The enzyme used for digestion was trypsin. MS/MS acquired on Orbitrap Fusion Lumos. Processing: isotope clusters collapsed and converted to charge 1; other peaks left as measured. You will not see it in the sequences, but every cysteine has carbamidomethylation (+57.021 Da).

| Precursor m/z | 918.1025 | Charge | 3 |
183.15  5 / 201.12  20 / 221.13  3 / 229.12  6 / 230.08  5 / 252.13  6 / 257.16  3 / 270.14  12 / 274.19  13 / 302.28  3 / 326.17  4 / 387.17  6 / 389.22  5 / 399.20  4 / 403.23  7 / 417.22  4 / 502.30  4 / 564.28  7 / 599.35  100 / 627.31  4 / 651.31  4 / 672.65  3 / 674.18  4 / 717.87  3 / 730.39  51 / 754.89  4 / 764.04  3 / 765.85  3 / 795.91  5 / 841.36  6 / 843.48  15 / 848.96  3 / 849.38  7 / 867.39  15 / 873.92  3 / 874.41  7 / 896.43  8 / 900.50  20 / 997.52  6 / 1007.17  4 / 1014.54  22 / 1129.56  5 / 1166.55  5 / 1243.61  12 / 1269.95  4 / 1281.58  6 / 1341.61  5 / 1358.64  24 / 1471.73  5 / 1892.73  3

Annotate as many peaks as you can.
274.19: y2+ +VR; 403.23: y3+ +E; 502.30: y4+ +V; 599.35: y5+ +P; 730.39: y6+ +M; 843.48: y7+ +L; 900.50: y8+ +G; 1014.54: y9+ +N; 1129.56: y10+ +D; 1243.61: y11+ +N; 1358.64: y12+ +D; 1471.73: y13+ +I; 229.12: b2+ +DI; 326.17: b3+ +P; 1281.58: b11+; 257.16: y2-NH3+; 997.52: y9-NH3+; 1341.61: y12-NH3+; 627.31: b6-H2O+; 201.12: a2+; 230.08: int(DN); 252.13: int(PAT-H2O); 270.14: int(PAT); 399.20: int(GLMP); 417.22: int(PATF); 564.28: int(PATFF); 651.31: int(PATFFS)

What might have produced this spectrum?
DIPATFFSSEWIDNDNGLMPVEVR
Chance of being right: 99%

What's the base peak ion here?
Ion y5+ is the peak at m/z 599.35: the last 5 residues (PVEVR), charge 1+.

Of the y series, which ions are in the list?
y2, y3, y4, y5, y6, y7, y8, y9, y10, y11, y12 and y13.

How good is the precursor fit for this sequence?
The m/z should be 918.1023 in theory, so the error is +0.2 ppm.

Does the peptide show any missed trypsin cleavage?
None present.